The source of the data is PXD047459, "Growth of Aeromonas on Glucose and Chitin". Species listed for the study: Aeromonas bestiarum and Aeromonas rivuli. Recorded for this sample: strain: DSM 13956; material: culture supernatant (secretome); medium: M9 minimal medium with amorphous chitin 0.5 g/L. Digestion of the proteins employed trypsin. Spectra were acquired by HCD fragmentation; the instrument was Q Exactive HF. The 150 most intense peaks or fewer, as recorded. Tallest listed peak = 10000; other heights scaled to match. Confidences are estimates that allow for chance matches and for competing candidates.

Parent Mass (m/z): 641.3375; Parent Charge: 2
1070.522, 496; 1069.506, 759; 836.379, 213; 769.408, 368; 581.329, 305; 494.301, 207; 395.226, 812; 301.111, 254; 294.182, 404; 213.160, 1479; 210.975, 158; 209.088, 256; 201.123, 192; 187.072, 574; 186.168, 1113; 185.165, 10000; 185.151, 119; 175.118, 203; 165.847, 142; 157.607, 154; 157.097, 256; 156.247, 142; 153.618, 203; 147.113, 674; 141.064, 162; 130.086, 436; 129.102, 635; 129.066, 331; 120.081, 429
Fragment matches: 147.113: y1, 294.182: y2, 395.226: y3, 494.301: y4, 581.329: y5, 769.408: y7, 1069.506: y11, 213.160: b2, 129.102: y1-H2O, 130.086: y1-NH3, 185.165: a2, 157.097: int VG, 187.072: int GE, 201.123: int VT, 120.081: imm F, 186.168: a2 13C
First choice: LVGGGESTSVTFK (99%)
PTMs: none; Chemical formula: C56H92N14O20; Error: -0.6 ppm; Explained intensity: 87%; Cleavages seen: 7 of 12; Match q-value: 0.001; Order not shown by the fragments: L1-V2, G3-E6, S7-T8